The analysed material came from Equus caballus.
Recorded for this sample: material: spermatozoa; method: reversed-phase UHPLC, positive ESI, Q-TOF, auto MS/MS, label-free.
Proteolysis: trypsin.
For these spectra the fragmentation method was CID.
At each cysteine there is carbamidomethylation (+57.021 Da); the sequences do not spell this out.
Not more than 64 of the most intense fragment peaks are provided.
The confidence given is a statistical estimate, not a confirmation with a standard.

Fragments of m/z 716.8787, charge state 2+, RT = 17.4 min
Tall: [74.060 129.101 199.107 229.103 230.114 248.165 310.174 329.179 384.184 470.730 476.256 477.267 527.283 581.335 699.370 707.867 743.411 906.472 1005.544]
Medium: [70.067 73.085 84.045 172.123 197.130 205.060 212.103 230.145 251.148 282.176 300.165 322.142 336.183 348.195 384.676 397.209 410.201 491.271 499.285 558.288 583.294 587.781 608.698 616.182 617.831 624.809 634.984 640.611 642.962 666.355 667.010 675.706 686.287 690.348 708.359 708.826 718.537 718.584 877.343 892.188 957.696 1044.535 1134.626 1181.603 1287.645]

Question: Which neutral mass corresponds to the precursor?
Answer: With 1.00728 as the proton mass, (m/z − 1.00728) × 2 = 1431.743 Da.

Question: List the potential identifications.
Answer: TPTQVYPVAPMTK [near certain]

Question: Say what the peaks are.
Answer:
ion	m/z
immonium P	70.067
a1	74.060
immonium Q-NH3	84.045
y1-H2O	129.101
b2	199.107
y2	248.165
int TQV	329.179
b4-H2O	410.201
y4	476.256
a5	499.285
b5	527.283
y11++	617.831
y12++	666.355
b6	690.348
prec-H2O++	707.867
prec-NH3++	708.359
y7	743.411
y8	906.472
y9	1005.544

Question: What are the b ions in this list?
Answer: b2, b5 and b6.

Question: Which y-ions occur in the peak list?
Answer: y2, y4, y7, y8, y9, y11 and y12.

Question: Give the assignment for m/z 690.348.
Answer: The peak at m/z 690.348 is assigned to b6, which represents the first 6 residues (TPTQVY), charge 1+.